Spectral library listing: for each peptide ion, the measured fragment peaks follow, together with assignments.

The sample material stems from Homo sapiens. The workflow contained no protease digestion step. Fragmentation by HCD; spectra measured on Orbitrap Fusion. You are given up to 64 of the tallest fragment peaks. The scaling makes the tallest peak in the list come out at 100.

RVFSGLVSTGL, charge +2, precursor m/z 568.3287
m/z = 84.044; intensity = 20
m/z = 84.081; intensity = 29
m/z = 86.096; intensity = 100; ann = imm. L/I
m/z = 101.071; intensity = 10
m/z = 102.055; intensity = 14
m/z = 120.081; intensity = 37; ann = imm. F
m/z = 129.102; intensity = 41
m/z = 132.102; intensity = 45; ann = y1
m/z = 136.076; intensity = 9
m/z = 143.118; intensity = 23
m/z = 159.077; intensity = 10; ann = internal TG
m/z = 171.077; intensity = 7; ann = internal ST-H2O
m/z = 183.113; intensity = 12
m/z = 183.150; intensity = 7
m/z = 189.087; intensity = 10; ann = internal ST
m/z = 189.124; intensity = 40; ann = y2
m/z = 197.129; intensity = 10
m/z = 199.181; intensity = 17
m/z = 200.140; intensity = 10
m/z = 211.156; intensity = 8
m/z = 227.176; intensity = 15
m/z = 233.165; intensity = 15
m/z = 243.134; intensity = 25
m/z = 261.145; intensity = 9
m/z = 261.160; intensity = 8
m/z = 290.172; intensity = 19; ann = y3
m/z = 358.198; intensity = 7
m/z = 377.204; intensity = 28; ann = y4
m/z = 380.230; intensity = 7; ann = b7++
m/z = 381.695; intensity = 8
m/z = 438.764; intensity = 19
m/z = 455.251; intensity = 17
m/z = 465.265; intensity = 19; ann = b9-H2O++
m/z = 493.776; intensity = 37; ann = b10-H2O++
m/z = 502.270; intensity = 11
m/z = 532.289; intensity = 14
m/z = 547.300; intensity = 27; ann = b5
m/z = 550.318; intensity = 29
m/z = 558.811; intensity = 33
m/z = 615.361; intensity = 8
m/z = 631.358; intensity = 7
m/z = 632.389; intensity = 36; ann = a6
m/z = 647.360; intensity = 10
m/z = 651.372; intensity = 10
m/z = 660.385; intensity = 74; ann = b6
m/z = 682.451; intensity = 16
m/z = 698.384; intensity = 13
m/z = 731.458; intensity = 32; ann = a7
m/z = 745.426; intensity = 9
m/z = 746.429; intensity = 19
m/z = 759.453; intensity = 81; ann = b7
m/z = 760.397; intensity = 8
m/z = 762.383; intensity = 24
m/z = 818.490; intensity = 9; ann = a8
m/z = 828.474; intensity = 16; ann = b8-H2O
m/z = 846.484; intensity = 37; ann = b8
m/z = 873.484; intensity = 6
m/z = 874.483; intensity = 19
m/z = 876.520; intensity = 25
m/z = 909.452; intensity = 8
m/z = 919.536; intensity = 9; ann = a9
m/z = 947.532; intensity = 31; ann = b9
m/z = 1003.513; intensity = 13
m/z = 1004.548; intensity = 24; ann = b10
Match confidence: 0.99

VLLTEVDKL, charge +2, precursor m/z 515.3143
m/z = 84.044; intensity = 15; ann = imm. E-H2O
m/z = 84.081; intensity = 19; ann = imm. K-NH3
m/z = 86.096; intensity = 100; ann = imm. L/I
m/z = 90.829; intensity = 3
m/z = 101.071; intensity = 14
m/z = 120.081; intensity = 3
m/z = 129.102; intensity = 39
m/z = 132.102; intensity = 19; ann = y1
m/z = 173.129; intensity = 4
m/z = 185.165; intensity = 71; ann = a2
m/z = 187.144; intensity = 6; ann = internal LT-CO
m/z = 197.129; intensity = 15; ann = internal LT-H2O
m/z = 199.181; intensity = 17
m/z = 201.124; intensity = 4
m/z = 203.103; intensity = 5; ann = internal TE-CO
m/z = 209.092; intensity = 3
m/z = 213.160; intensity = 60; ann = b2
m/z = 215.139; intensity = 7; ann = internal LT
m/z = 226.119; intensity = 15
m/z = 227.176; intensity = 12
m/z = 228.135; intensity = 5
m/z = 231.098; intensity = 13; ann = internal TE
m/z = 242.150; intensity = 20
m/z = 243.134; intensity = 14
m/z = 244.130; intensity = 17; ann = internal DK
m/z = 260.161; intensity = 16
m/z = 260.197; intensity = 14; ann = y2
m/z = 298.140; intensity = 4
m/z = 316.151; intensity = 4
m/z = 326.171; intensity = 8
m/z = 326.244; intensity = 10; ann = b3
m/z = 330.167; intensity = 3; ann = internal TEV
m/z = 343.198; intensity = 4; ann = internal VDK
m/z = 344.182; intensity = 6; ann = y6-NH3++
m/z = 357.214; intensity = 4; ann = y3-H2O
m/z = 359.229; intensity = 4
m/z = 375.224; intensity = 11; ann = y3
m/z = 409.238; intensity = 5; ann = y7++
m/z = 440.763; intensity = 3; ann = b8-H2O++
m/z = 443.251; intensity = 4; ann = internal LTEV
m/z = 444.246; intensity = 4
m/z = 445.193; intensity = 4; ann = internal TEVD
m/z = 449.274; intensity = 16
m/z = 449.774; intensity = 17
m/z = 470.298; intensity = 4
m/z = 474.293; intensity = 10; ann = y4
m/z = 506.309; intensity = 15; ann = parent-H2O++
m/z = 543.315; intensity = 7
m/z = 557.331; intensity = 4
m/z = 558.278; intensity = 5
m/z = 603.336; intensity = 13; ann = y5
m/z = 652.403; intensity = 4
m/z = 670.414; intensity = 17
m/z = 686.373; intensity = 5; ann = y6-H2O
m/z = 704.383; intensity = 40; ann = y6
m/z = 769.481; intensity = 22
m/z = 784.457; intensity = 3
m/z = 785.450; intensity = 4
m/z = 799.458; intensity = 7; ann = y7-H2O
m/z = 802.468; intensity = 13
m/z = 817.467; intensity = 91; ann = y7
m/z = 897.540; intensity = 6
m/z = 898.530; intensity = 13; ann = b8
m/z = 930.551; intensity = 14; ann = y8
Match confidence: 0.99

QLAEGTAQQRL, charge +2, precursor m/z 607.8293
m/z = 86.096; intensity = 4; ann = imm. L/I
m/z = 101.070; intensity = 6; ann = a1
m/z = 102.055; intensity = 6; ann = imm. E
m/z = 129.065; intensity = 8
m/z = 129.102; intensity = 4
m/z = 141.065; intensity = 6
m/z = 167.055; intensity = 4
m/z = 169.133; intensity = 4
m/z = 173.092; intensity = 4; ann = internal TA
m/z = 173.481; intensity = 13
m/z = 196.144; intensity = 25
m/z = 197.128; intensity = 27
m/z = 200.103; intensity = 3; ann = internal AQ
m/z = 201.086; intensity = 15; ann = internal AE
m/z = 212.103; intensity = 3
m/z = 214.144; intensity = 3
m/z = 214.155; intensity = 34; ann = a2
m/z = 224.139; intensity = 12; ann = b2-H2O
m/z = 225.043; intensity = 4
m/z = 225.123; intensity = 6; ann = b2-NH3
m/z = 239.095; intensity = 10
m/z = 242.149; intensity = 17; ann = b2
m/z = 268.165; intensity = 5
m/z = 271.175; intensity = 3; ann = y2-NH3
m/z = 288.202; intensity = 5; ann = y2
m/z = 295.103; intensity = 3
m/z = 295.176; intensity = 5; ann = b3-H2O
m/z = 296.160; intensity = 8; ann = b3-NH3
m/z = 303.178; intensity = 3
m/z = 313.187; intensity = 7; ann = b3
m/z = 379.173; intensity = 3
m/z = 381.225; intensity = 3
m/z = 399.236; intensity = 3; ann = y3-NH3
m/z = 416.262; intensity = 11; ann = y3
m/z = 424.219; intensity = 6; ann = b4-H2O
m/z = 425.203; intensity = 6; ann = b4-NH3
m/z = 442.734; intensity = 3; ann = y8-H2O++
m/z = 482.224; intensity = 3; ann = b5-NH3
m/z = 487.252; intensity = 3; ann = y9++
m/z = 527.294; intensity = 4; ann = y4-NH3
m/z = 533.770; intensity = 4; ann = b10-NH3++
m/z = 542.282; intensity = 10; ann = b10++
m/z = 544.320; intensity = 13; ann = y4
m/z = 565.266; intensity = 3
m/z = 589.816; intensity = 4
m/z = 590.312; intensity = 17
m/z = 598.768; intensity = 4
m/z = 598.823; intensity = 100; ann = parent-H2O++
m/z = 598.880; intensity = 3
m/z = 615.357; intensity = 26; ann = y5
m/z = 660.342; intensity = 10
m/z = 716.405; intensity = 13; ann = y6
m/z = 755.414; intensity = 4; ann = y7-H2O
m/z = 756.407; intensity = 4; ann = y7-NH3
m/z = 771.376; intensity = 3
m/z = 773.426; intensity = 63; ann = y7
m/z = 789.378; intensity = 3
m/z = 860.421; intensity = 13
m/z = 884.463; intensity = 7; ann = y8-H2O
m/z = 902.468; intensity = 37; ann = y8
m/z = 955.494; intensity = 3; ann = y9-H2O
m/z = 956.483; intensity = 3; ann = y9-NH3
m/z = 973.506; intensity = 88; ann = y9
m/z = 1086.590; intensity = 6; ann = y10
Match confidence: 0.99